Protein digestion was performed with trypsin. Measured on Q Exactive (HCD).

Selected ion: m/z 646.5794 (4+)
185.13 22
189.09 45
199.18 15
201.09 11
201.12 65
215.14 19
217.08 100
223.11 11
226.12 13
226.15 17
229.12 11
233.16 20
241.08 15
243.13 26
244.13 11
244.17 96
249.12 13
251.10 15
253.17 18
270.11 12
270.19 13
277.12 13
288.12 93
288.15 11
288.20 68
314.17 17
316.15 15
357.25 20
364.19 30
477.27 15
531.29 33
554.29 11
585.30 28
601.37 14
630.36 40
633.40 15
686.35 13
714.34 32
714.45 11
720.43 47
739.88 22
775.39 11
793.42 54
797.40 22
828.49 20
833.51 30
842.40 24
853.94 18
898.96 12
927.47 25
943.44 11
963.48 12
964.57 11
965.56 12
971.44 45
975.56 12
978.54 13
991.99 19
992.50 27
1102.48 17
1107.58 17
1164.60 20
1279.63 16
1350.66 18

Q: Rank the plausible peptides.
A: SLSEALEFIDKADGEK[+57.0215]YVNEIR, probability 90%

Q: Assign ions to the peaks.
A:
| m/z | ion |
|---|---|
| 201.12 | b2 |
| 270.11 | int(SEA-H2O) |
| 270.19 | y2-H2O |
| 288.12 | int(SEA) |
| 288.15 | b3 |
| 288.20 | y2 |
| 314.17 | int(EAL) |
| 531.29 | y4 |
| 554.29 | y8^2 |
| 630.36 | y5 |
| 739.88 | y12^2 |
| 793.42 | y6 |
| 797.40 | y13^2 |
| 853.94 | y14^2 |
| 927.47 | y15^2 |
| 978.54 | y7 |
| 991.99 | y16^2 |
| 992.50 | y16^2 isotope |
| 1107.58 | y8 |
| 1164.60 | y9 |
| 1279.63 | y10 |
| 1350.66 | y11 |

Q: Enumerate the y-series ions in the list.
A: y2, y4, y5, y6, y7, y8, y9, y10, y11, y12, y13, y14, y15 and y16.